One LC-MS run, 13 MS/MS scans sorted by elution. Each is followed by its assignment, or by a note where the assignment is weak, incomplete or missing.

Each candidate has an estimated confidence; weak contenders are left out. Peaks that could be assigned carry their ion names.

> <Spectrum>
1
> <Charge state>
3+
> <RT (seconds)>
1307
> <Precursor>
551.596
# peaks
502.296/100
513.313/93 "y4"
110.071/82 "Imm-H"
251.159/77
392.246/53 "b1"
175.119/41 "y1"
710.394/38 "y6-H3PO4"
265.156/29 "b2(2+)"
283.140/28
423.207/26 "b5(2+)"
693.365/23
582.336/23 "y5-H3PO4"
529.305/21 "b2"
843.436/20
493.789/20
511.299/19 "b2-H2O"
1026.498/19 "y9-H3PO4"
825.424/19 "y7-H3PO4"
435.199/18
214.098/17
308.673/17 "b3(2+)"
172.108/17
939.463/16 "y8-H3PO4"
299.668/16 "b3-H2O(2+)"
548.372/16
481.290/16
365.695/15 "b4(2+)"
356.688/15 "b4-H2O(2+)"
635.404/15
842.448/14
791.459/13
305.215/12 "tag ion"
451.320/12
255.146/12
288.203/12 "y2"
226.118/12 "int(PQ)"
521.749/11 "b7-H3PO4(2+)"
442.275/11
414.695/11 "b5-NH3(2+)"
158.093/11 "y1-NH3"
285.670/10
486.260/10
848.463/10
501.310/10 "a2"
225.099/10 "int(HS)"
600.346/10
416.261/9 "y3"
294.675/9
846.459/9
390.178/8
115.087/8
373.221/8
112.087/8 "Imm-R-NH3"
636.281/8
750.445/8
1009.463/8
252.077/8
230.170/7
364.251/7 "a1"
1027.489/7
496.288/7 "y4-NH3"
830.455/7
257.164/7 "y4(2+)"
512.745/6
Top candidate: (tmtpro)-SHSNDQS(ph)PQIR (99%)
Elemental formula: C58[13C]7H107N20[15N]2O26P
Bonds covered: 9 of 10
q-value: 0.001
Protein's organism: Homo sapiens

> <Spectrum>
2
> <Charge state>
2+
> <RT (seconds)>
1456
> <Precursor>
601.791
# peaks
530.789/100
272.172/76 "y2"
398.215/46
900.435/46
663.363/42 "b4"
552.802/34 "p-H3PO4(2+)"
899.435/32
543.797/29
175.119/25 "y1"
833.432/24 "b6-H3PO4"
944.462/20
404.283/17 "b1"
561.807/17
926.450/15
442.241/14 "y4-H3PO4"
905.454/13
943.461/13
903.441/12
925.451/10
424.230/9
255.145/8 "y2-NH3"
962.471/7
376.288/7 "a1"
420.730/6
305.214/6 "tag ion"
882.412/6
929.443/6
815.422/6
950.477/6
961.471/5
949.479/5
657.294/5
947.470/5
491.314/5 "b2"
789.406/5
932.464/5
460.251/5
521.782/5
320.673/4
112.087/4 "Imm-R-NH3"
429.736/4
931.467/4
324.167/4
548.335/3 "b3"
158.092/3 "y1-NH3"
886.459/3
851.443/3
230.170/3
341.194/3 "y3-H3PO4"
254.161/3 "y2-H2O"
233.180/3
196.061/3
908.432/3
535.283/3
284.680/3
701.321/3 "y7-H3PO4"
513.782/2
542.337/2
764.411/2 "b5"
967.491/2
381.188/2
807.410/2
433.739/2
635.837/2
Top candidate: (tmtpro)-VSGDTS(ph)PR (99%)
Elemental formula: C40[13C]7H81N12[15N]2O20P
Bonds covered: 7 of 7
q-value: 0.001
Protein's organism: Homo sapiens

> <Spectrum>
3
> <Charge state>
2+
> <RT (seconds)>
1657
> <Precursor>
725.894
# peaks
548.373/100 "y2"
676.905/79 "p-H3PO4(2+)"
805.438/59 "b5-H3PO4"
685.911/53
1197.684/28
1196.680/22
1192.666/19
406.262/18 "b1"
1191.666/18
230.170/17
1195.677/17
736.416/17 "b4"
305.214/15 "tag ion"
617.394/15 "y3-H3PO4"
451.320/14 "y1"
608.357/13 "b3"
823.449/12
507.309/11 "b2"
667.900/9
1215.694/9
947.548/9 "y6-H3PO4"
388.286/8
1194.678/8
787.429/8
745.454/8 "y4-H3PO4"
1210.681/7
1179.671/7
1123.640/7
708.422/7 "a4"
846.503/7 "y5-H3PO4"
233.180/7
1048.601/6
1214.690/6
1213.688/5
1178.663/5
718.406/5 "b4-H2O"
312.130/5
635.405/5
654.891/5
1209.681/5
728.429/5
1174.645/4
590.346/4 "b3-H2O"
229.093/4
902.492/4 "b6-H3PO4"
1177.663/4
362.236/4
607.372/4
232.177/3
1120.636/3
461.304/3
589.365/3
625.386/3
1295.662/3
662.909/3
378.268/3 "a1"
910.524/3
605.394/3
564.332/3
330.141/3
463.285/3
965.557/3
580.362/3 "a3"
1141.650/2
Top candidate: (tmtpro)-TTTQS(ph)PK(tmtpro) (99%)
Elemental formula: C47[13C]14H106N11[15N]4O22P
Bonds covered: 6 of 6
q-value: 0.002
Protein's organism: Homo sapiens

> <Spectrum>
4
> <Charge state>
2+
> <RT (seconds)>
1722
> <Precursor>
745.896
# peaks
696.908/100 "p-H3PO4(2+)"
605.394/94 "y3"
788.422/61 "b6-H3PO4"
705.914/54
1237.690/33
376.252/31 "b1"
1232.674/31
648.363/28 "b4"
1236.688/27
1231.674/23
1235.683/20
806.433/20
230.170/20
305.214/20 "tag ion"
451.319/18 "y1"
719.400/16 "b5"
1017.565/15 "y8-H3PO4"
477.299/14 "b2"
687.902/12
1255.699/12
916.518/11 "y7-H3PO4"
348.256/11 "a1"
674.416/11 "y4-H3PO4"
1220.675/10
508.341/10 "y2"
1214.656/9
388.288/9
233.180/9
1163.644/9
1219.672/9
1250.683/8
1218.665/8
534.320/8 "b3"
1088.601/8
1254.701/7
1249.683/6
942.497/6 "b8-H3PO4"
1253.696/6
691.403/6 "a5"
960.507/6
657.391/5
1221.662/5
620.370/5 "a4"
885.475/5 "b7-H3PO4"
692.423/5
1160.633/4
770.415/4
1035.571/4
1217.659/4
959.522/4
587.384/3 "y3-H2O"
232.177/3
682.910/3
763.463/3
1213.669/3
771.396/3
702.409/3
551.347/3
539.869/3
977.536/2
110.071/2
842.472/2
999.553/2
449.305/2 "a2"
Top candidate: (tmtpro)-ATGNAS(ph)PGK(tmtpro) (99%)
Elemental formula: C48[13C]14H106N13[15N]4O22P
Bonds covered: 8 of 8
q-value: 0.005
Protein's organism: Homo sapiens

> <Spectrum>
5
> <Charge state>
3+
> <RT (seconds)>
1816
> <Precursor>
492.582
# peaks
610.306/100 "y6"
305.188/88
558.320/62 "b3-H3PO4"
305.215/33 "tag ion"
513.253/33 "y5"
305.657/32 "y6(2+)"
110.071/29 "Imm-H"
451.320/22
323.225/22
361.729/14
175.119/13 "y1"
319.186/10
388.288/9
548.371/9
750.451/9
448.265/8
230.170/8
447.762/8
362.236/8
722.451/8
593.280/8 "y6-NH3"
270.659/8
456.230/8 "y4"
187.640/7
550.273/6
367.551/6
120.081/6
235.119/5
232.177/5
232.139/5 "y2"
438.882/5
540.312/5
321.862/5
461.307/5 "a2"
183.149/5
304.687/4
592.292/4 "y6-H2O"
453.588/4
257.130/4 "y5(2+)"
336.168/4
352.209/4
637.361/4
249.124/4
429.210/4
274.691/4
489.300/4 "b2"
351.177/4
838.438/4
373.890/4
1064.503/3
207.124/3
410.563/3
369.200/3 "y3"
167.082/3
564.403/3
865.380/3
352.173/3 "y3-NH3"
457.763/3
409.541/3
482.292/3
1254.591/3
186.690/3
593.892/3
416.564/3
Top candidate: (tmtpro)-PSS(ph)PLPGSHGR (98%)
Elemental formula: C54[13C]7H100N17[15N]2O21P
Bonds covered: 7 of 10
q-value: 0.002
Protein's organism: Homo sapiens

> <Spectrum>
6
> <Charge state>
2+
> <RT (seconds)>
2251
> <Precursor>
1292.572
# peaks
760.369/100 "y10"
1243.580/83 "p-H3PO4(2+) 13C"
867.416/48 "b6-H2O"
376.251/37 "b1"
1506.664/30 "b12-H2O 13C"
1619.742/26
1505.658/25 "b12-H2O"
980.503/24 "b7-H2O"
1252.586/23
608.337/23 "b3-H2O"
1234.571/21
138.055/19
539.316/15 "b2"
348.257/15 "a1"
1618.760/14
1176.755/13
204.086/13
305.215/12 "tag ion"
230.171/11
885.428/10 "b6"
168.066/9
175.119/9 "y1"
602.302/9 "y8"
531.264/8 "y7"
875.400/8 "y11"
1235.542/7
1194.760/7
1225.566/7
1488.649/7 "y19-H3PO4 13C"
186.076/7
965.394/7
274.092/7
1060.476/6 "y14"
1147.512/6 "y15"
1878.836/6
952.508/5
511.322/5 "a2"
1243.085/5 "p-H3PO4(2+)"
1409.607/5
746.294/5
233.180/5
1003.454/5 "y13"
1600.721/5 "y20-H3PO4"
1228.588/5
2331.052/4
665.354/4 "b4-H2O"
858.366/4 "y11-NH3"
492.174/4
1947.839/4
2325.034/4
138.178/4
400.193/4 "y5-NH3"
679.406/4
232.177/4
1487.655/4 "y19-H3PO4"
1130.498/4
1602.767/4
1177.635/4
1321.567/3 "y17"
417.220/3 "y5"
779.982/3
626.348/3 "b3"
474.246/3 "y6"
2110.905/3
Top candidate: (tmtpro)-AYSGSDLPS(ph)SSSGGAN(deam)GTAGGGGGAR with an M+1 precursor (90%)
Elemental formula: C94[13C]7H161N30[15N]2O45P
Bonds covered: 15 of 25
Protein's organism: Homo sapiens

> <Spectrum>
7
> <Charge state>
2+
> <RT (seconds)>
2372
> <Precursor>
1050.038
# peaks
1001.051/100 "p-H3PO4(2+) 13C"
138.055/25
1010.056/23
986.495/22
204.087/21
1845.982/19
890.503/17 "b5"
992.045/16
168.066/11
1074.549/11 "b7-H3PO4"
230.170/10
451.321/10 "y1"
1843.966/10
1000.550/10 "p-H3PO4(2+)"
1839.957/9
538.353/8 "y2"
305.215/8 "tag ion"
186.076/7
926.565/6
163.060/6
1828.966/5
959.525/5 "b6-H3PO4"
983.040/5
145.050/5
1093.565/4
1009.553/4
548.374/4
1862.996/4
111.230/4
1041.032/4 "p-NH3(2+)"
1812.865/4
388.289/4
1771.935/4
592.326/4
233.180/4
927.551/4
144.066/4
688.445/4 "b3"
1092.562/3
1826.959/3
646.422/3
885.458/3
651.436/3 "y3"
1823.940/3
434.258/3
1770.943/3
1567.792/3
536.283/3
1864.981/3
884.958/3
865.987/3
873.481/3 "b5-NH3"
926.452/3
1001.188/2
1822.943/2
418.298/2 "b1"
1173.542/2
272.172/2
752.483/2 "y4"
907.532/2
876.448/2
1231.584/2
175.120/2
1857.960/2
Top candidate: (tmtpro)-LNRSDS(ph)DSSTLSK(tmtpro) with an M+1 precursor (70%); (tmtpro)-LNRSDSDS(ph)STLSK(tmtpro) with an M+1 precursor (15%); (tmtpro)-LNRSDSDSS(ph)TLSK(tmtpro) with an M+1 precursor (10%)
Same sequence; the site is what is uncertain.
Protein's organism: Homo sapiens

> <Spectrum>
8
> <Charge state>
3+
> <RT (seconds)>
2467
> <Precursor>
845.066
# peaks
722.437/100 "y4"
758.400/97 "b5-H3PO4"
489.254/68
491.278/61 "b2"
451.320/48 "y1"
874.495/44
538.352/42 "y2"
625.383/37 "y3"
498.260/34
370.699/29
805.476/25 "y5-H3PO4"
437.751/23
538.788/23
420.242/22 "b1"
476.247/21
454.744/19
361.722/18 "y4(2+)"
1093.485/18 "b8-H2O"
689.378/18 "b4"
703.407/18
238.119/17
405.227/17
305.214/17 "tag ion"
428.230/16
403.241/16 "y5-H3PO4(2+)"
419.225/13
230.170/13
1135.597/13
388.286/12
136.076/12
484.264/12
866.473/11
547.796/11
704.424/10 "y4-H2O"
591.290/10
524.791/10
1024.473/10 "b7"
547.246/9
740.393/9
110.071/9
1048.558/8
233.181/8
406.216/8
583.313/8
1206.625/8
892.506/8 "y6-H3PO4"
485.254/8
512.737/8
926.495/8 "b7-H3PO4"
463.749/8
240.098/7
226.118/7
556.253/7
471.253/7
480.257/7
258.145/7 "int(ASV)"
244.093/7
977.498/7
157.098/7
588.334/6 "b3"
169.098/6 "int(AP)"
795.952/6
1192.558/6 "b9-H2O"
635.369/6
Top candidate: (tmtpro)-DAPTS(ph)PASVASSSST(ph)PSSK(tmtpro) with an M+1 precursor (90%)
Elemental formula: C87[13C]14H170N22[15N]4O44P2
Bonds covered: 9 of 18
Protein's organism: Homo sapiens

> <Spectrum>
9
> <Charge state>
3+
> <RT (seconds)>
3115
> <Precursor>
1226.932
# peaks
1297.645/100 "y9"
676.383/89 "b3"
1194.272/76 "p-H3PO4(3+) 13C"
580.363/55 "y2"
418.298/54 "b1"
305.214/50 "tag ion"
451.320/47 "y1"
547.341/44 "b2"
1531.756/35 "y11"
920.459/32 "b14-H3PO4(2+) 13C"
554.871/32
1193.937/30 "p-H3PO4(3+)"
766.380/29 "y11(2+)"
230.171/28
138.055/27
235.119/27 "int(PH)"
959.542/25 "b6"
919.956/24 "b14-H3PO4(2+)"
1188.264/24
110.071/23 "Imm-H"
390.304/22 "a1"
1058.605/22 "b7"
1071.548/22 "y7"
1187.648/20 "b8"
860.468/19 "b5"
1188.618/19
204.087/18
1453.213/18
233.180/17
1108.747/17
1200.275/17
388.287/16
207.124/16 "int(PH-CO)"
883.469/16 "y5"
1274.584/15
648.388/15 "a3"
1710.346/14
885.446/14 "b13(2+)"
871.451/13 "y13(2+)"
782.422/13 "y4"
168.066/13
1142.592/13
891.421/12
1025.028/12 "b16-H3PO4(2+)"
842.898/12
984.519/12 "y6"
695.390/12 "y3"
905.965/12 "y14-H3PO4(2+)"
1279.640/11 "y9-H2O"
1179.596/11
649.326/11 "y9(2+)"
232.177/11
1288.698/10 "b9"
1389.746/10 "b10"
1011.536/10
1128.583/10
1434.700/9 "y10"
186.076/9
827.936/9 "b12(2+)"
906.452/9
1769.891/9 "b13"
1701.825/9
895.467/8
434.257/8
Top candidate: (tmtpro)-IEEPSVVETTHQDS(ph)PLPHPESTTSDEK(tmtpro) with an M+1 precursor (99%)
Elemental formula: C142[13C]14H248N35[15N]4O60P
Bonds covered: 22 of 26
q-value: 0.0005
Protein's organism: Homo sapiens

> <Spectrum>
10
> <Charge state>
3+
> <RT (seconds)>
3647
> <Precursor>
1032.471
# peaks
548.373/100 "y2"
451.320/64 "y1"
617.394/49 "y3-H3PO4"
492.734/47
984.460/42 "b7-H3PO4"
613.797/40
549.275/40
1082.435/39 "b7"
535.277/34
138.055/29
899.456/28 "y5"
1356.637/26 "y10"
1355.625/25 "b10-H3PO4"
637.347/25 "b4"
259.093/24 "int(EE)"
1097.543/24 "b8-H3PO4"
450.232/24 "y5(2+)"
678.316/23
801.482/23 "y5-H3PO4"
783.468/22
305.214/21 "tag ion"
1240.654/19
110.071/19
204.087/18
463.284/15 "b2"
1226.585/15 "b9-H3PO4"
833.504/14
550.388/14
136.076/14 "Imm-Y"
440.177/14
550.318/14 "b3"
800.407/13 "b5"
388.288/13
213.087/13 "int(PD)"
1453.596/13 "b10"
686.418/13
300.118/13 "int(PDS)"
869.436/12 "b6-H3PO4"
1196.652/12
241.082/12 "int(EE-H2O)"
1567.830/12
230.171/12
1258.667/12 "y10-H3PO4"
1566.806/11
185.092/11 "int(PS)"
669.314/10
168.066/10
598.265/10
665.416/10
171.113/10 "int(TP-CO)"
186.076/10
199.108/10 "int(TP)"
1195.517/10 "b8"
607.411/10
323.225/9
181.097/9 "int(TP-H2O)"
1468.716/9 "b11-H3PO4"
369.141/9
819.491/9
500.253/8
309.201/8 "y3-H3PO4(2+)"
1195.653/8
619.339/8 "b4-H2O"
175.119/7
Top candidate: (tmtpro)-SASSYS(ph)DIEEIATPDSSAPSS(ph)PK(tmtpro) with an M+1 precursor (99%)
Elemental formula: C113[13C]14H204N26[15N]4O54P2
Bonds covered: 11 of 22
Protein's organism: Homo sapiens

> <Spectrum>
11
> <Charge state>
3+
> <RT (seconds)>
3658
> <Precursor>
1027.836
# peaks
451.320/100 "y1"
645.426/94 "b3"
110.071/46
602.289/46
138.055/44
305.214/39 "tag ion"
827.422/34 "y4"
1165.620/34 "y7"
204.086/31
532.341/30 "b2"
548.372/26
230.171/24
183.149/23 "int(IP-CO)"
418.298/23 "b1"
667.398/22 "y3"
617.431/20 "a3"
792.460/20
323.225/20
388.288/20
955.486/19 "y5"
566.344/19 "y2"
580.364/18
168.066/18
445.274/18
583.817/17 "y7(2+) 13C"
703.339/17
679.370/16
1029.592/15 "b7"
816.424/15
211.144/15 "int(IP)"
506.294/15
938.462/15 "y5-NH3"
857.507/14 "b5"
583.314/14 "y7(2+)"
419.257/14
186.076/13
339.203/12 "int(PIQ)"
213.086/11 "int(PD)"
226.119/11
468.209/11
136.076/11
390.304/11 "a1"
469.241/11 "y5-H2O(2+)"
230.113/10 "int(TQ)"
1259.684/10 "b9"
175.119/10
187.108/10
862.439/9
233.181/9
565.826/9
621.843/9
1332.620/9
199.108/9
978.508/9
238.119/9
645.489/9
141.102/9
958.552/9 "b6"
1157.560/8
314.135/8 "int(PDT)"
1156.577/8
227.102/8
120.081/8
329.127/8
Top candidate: (tmtpro)-LNIPDTATETQC(cam)S(ph)VPIQC(cam)TDK(tmtpro) with an M+2 precursor (50%); (tmtpro)-LNIPDTATET(ph)QC(cam)SVPIQC(cam)TDK(tmtpro) with an M+2 precursor (35%); (tmtpro)-LNIPDTATET(ph)Q(deam)C(cam)SVPIQC(cam)TDK(tmtpro) with an M+1 precursor (10%)
Protein's organism: Homo sapiens

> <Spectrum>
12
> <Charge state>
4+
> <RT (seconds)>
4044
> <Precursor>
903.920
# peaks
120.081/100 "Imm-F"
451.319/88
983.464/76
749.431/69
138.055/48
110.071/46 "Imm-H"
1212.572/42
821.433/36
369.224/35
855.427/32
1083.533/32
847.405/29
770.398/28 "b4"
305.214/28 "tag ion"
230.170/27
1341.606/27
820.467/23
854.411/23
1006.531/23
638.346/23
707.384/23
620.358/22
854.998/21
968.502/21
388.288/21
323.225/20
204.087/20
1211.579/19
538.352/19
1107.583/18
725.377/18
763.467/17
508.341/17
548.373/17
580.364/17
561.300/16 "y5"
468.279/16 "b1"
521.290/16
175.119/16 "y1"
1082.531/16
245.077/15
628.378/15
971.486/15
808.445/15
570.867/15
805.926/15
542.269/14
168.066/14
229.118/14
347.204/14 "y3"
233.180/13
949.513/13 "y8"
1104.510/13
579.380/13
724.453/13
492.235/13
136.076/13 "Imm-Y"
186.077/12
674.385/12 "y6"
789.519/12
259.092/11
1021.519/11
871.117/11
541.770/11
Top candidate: (tmtpro)-YSSQFGGGSQYAYFHEEDESSFQLVDTAR with an M+3 precursor (85%); something else (15%)
Elemental formula: C154[13C]7H226N38[15N]2O55
Bonds covered: 7 of 28
Protein's organism: Homo sapiens

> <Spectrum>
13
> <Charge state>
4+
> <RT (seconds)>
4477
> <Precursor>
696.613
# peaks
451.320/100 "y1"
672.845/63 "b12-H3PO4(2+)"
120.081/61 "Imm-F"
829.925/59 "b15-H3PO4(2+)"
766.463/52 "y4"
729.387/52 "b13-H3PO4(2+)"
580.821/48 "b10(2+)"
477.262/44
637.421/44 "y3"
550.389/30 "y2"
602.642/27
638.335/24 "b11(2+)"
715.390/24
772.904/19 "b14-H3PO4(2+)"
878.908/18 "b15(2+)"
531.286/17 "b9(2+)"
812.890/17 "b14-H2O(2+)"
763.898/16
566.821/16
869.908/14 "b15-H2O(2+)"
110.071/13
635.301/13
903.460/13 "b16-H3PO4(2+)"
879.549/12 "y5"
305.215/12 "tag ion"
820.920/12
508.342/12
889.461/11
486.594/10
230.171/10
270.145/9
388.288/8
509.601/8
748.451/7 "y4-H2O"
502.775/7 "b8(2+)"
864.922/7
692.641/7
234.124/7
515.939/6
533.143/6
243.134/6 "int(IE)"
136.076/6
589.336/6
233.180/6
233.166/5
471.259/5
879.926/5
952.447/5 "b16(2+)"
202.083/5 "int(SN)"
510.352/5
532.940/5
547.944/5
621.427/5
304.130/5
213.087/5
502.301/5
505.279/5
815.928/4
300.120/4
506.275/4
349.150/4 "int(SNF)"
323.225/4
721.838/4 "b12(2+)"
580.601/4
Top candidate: (tmtpro)-GRPGSGTSGVDS(ph)LSNFIESVK(tmtpro) with an M+1 precursor (98%)
Elemental formula: C104[13C]14H195N28[15N]4O42P
Bonds covered: 11 of 20
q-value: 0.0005
Protein's organism: Homo sapiens

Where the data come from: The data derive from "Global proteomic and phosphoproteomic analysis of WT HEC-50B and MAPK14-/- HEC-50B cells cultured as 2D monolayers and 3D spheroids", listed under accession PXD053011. Organism: Homo sapiens. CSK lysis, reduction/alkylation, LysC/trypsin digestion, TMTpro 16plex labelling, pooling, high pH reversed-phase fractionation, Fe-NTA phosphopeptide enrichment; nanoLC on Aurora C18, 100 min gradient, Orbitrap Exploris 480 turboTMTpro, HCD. Proteins were digested with trypsin. The fragmentation method was HCD, and the measurements were made on Orbitrap Exploris 480.